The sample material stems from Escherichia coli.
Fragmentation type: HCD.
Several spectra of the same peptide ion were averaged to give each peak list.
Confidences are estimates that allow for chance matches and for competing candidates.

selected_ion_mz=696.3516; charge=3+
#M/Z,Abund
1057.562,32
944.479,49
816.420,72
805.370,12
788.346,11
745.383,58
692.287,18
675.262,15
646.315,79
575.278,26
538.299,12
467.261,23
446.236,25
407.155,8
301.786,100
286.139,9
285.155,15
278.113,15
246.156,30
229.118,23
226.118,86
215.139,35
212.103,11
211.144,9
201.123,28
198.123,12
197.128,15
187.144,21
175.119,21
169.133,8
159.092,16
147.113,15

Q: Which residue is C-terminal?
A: Residue: arginine (R).

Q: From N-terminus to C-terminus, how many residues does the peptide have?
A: It has 19 residues.

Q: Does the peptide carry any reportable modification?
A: Nope.

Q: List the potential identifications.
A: YNEDGIIPQLQAVAEAEAR [high]

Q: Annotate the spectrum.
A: y1 (175.119) | internal PQ-CO (198.123) | internal IP (211.144) | internal PQ (226.118) | y2 (246.156) | b2 (278.113) | internal DGI (286.139) | b3 (407.155) | y4 (446.236) | internal PQLQ (467.261) | internal PQLQA (538.299) | y5 (575.278) | y6 (646.315) | b6-NH3 (675.262) | b6 (692.287) | y7 (745.383) | b7-NH3 (788.346) | b7 (805.370) | y8 (816.420) | y9 (944.479) | y10 (1057.562)

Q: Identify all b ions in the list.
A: b2, b3, b6 and b7.